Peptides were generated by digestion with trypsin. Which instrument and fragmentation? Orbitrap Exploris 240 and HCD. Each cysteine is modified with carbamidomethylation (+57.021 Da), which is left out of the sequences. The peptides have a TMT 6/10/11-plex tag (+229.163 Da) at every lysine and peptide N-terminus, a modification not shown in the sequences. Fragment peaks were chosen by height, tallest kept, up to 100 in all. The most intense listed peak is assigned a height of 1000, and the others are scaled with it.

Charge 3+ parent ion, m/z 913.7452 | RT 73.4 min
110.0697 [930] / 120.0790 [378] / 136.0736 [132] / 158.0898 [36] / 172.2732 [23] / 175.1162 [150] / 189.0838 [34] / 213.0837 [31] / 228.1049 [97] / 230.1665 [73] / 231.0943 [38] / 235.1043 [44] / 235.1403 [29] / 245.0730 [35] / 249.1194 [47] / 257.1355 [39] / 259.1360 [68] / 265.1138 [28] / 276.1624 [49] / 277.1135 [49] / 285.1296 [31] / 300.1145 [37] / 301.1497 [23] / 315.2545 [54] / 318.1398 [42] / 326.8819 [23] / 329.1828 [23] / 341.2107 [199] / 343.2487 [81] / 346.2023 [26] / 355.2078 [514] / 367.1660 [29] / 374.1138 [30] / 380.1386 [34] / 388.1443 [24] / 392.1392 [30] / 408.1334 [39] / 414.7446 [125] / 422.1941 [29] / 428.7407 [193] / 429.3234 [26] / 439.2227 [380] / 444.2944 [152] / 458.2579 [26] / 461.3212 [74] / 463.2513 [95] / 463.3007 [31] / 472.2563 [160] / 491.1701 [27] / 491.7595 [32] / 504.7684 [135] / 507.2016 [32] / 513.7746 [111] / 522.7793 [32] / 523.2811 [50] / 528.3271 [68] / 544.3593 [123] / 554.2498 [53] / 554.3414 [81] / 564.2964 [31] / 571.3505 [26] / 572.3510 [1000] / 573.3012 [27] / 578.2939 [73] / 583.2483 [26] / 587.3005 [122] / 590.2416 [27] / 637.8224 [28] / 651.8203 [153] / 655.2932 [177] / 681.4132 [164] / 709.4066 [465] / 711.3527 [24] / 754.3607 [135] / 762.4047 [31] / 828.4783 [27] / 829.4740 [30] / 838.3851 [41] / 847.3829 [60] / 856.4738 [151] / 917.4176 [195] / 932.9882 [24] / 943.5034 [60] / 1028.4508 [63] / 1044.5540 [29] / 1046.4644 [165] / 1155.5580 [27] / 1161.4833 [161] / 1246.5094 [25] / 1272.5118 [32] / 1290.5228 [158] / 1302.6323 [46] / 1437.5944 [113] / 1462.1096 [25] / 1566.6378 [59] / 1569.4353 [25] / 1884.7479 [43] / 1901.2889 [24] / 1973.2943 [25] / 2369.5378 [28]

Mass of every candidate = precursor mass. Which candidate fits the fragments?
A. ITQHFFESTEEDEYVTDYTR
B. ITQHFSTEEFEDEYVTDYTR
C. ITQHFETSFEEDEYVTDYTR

Final answer: B, ITQHFSTEEFEDEYVTDYTR.

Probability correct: 99%
Explained peaks: 175.1162 y1+ +R; 276.1624 y2+ +T; 439.2227 y3+ +Y; 554.2498 y4+ +D; 655.2932 y5+ +T; 754.3607 y6+ +V; 917.4176 y7+ +Y; 1046.4644 y8+ +E; 1161.4833 y9+ +D; 1290.5228 y10+ +E; 1437.5944 y11+ +F; 1566.6378 y12+ +E; 343.2487 b1+ +I; 444.2944 b2+ +T; 572.3510 b3+ +Q; 709.4066 b4+ +H; 355.2078 b4++; 856.4738 b5+ +F; 428.7407 b5++; 943.5034 b6+ +S; 472.2563 b6++; 1044.5540 b7+ +T; 522.7793 b7++; 587.3005 b8++ +E; 1302.6323 b9+ +E; 651.8203 b9++; 847.3829 b12++ +FED; 158.0898 y1-NH3+; 259.1360 y2-NH3+; 422.1941 y3-NH3+; 1028.4508 y8-H2O+; 1272.5118 y10-H2O+; 554.3414 b3-H2O+; 346.2023 b4-H2O++; 463.2513 b6-H2O++; 513.7746 b7-H2O++; 578.2939 b8-H2O++; 838.3851 b12-H2O++; 315.2545 a1+; 544.3593 a3+; 681.4132 a4+; 828.4783 a5+; 189.0838 internal ST; 213.0837 internal TE-H2O; 231.0943 internal TE; 235.1043 internal FS; 245.0730 internal ED; 249.1194 internal EF-CO; 257.1355 internal HF-CO; 265.1138 internal YT; 277.1135 internal EF; 285.1296 internal HF; 367.1660 internal TQH; 374.1138 internal EDE; 380.1386 internal TDY; 392.1392 internal FED; 408.1334 internal DEY; 507.2016 internal TEEF; 110.0697 imm(H); 120.0790 imm(F); 136.0736 imm(Y); 230.1665 cleaved tag